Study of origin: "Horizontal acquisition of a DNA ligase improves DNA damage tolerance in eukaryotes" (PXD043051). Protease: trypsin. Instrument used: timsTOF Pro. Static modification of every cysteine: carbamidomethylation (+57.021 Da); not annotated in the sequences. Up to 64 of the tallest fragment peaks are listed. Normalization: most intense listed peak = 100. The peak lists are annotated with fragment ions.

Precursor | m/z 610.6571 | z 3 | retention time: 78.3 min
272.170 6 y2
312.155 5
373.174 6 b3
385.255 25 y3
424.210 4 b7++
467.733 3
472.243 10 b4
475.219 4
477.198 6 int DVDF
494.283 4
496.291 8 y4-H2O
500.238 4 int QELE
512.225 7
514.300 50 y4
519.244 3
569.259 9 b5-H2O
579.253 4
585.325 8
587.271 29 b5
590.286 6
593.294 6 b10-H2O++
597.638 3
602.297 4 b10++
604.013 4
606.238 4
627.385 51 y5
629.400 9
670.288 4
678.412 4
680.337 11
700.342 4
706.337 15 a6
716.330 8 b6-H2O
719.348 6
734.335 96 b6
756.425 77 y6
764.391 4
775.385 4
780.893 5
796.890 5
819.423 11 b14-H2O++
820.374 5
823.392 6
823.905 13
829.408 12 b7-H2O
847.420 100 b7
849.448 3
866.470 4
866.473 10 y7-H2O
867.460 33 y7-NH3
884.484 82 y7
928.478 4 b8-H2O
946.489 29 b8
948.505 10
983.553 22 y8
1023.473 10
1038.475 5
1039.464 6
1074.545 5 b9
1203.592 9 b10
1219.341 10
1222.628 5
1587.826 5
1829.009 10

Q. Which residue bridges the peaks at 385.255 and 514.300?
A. A gap of 129.045 fits glutamate (E), residue mass 129.043.

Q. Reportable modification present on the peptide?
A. Negative.

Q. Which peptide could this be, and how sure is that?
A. KEDVDFIVQELELPR
P(correct): 0.99
Next best: none found

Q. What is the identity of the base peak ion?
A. m/z 847.420 is due to b7, that is, the first 7 residues (KEDVDFI), charge 1+.

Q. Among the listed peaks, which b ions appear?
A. b3, b4, b5, b6, b7, b8, b9 and b10.

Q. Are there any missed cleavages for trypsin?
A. 1, located after K1.

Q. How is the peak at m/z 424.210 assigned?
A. m/z 424.210 = b7++; the first 7 residues (KEDVDFI), charge 2+.